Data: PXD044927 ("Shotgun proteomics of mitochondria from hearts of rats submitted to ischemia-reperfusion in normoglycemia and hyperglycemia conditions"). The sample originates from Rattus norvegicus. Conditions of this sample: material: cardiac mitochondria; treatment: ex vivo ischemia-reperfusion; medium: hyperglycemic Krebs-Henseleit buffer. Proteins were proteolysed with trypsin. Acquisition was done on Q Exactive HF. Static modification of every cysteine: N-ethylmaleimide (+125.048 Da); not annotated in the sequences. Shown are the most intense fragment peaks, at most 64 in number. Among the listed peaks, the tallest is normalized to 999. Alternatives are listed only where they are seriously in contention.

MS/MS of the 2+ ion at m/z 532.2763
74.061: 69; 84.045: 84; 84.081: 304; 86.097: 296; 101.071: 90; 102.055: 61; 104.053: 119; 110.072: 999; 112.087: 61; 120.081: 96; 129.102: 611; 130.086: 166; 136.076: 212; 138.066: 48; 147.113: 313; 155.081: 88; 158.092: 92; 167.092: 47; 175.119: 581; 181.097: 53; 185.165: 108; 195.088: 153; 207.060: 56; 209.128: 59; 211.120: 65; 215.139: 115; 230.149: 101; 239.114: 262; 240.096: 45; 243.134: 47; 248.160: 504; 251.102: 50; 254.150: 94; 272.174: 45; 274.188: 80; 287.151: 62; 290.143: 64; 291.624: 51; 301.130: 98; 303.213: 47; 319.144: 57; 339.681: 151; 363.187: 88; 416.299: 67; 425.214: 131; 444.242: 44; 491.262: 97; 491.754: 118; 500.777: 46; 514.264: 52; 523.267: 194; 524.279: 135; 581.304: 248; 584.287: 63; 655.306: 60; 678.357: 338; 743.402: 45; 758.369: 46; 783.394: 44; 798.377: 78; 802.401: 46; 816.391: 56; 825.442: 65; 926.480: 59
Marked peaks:
147.11  y1 +K
248.16  y2 +T
363.19  y3 +D
825.44  y7
926.48  y8 +T
239.11  b2 +HT
816.39  b7
129.10  y1-18
130.09  y1-17
230.15  y2-18
444.24  y4-18
584.29  b5-18
798.38  b7-18
211.12  a2
523.27  parent-18^2+
215.14  internal-TL
251.10  internal-SY
74.06  imm(T)
84.08  imm(K-17)
86.10  imm(L/I)
110.07  imm(H)
136.08  imm(Y)
Interpretation: HTLSYVDTK (99%)
Modified residues: none; Molecular formula: C47H74N12O16; Calculated mass: 1062.5346 Da; Protein: Succinate dehydrogenase [ubiquinone] flavoprotein subunit, mitochondrial (Sdha, Q920L2); Organism: Rattus norvegicus; Neutral mass: 1062.538 Da
Another precursor seems to contribute: YHGHSMSDPGVSYR/3 at m/z 531.57, with y1 175.12, b2 301.13, y3 425.21, y4 524.28, y5 581.30, y6 678.36